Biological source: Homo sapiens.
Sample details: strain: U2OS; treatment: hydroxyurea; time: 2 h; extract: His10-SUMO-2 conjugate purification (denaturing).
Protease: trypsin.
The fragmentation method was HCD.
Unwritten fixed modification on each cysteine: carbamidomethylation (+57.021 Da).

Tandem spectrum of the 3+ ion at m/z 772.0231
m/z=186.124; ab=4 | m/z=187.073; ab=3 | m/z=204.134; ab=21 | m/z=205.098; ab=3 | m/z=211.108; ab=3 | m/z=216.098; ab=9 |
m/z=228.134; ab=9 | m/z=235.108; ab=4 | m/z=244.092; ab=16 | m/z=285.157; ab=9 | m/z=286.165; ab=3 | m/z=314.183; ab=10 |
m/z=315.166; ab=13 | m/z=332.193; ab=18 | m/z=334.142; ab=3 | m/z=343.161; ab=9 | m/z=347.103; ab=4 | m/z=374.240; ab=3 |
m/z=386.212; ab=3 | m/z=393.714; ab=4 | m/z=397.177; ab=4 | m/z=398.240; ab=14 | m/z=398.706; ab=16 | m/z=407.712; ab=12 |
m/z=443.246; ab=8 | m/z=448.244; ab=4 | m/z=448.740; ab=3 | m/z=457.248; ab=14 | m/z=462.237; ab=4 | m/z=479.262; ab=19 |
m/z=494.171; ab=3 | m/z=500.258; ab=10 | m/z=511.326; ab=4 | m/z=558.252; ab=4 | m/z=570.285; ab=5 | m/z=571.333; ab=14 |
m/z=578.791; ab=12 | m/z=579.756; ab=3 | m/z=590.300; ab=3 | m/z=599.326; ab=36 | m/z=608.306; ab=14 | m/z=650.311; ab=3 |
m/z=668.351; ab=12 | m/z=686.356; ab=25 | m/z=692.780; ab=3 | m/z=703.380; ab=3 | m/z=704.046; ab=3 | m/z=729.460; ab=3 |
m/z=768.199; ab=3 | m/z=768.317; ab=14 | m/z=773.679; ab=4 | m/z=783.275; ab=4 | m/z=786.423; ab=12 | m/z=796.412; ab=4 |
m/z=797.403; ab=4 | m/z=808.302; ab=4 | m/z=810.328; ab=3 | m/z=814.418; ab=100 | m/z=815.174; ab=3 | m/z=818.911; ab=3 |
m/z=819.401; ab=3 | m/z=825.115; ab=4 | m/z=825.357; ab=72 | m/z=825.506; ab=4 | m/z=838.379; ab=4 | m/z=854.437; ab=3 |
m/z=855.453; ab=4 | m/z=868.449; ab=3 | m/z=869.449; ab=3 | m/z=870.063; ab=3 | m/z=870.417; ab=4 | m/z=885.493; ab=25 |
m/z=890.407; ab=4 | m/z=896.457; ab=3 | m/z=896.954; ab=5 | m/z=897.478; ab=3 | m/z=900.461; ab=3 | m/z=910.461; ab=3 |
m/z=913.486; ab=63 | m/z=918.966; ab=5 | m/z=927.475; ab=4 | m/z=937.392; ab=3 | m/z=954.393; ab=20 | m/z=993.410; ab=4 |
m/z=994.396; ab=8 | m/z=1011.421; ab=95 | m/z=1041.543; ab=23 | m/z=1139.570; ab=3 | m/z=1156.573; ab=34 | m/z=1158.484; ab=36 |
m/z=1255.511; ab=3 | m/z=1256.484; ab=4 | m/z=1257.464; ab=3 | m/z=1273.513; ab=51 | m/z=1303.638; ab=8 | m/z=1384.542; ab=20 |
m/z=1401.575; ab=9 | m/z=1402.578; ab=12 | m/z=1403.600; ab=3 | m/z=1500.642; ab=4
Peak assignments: 204.134 is y2 +GK | 332.193 is y3 +Q | 479.262 is y4 +F | 608.306 is y5 +E | 825.357 is y7 +GC | 954.393 is y8 +E | 1011.421 is y9 +G | 1158.484 is y10 +F | 1273.513 is y11 +D | 1401.575 is y12 +Q | 1500.642 is y13 +V | 386.212 is b3 +TQR | 500.258 is b4 +N | 599.326 is b5 +V | 686.356 is b6 +S | 814.418 is b7 +Q | 407.712 is b7^2 | 913.486 is b8 +V | 457.248 is b8^2 | 1041.543 is b9 +Q | 1156.573 is b10 +D | 578.791 is b10^2 | 1303.638 is b11 +F | 186.124 is y2-18 | 314.183 is y3-18 | 315.166 is y3-17 | 462.237 is y4-17 | 993.410 is y9-18 | 994.396 is y9-17 | 1255.511 is y11-18 | 1256.484 is y11-17 | 1384.542 is y12-17 | 692.780 is y12-17^2 | 668.351 is b6-18 | 796.412 is b7-18 | 398.706 is b7-18^2 | 896.457 is b8-17 | 448.244 is b8-18^2 | 571.333 is a5 | 786.423 is a7 | 885.493 is a8 | 187.073 is GE internal | 205.098 is FG internal | 216.098 is SQ internal | 228.134 is QV internal | 244.092 is QD internal | 334.142 is FGE internal | 343.161 is VQD internal | 347.103 is EGC internal | 494.171 is GCEF internal | 1402.578 is y12+i
Sequences that fit:
* TQRNVSQVQDFGEGCEFQGK (0.99)
Mods: only the fixed ones | Chemical formula: C96H148N30O35S | Share of listed intensity explained: 82% | Backbone bonds with an ion: 15 of 19 | Species: Homo sapiens | Observed mass: 2313.047 Da | Order taken from the database: T1-R3, G14-C15, G19-K20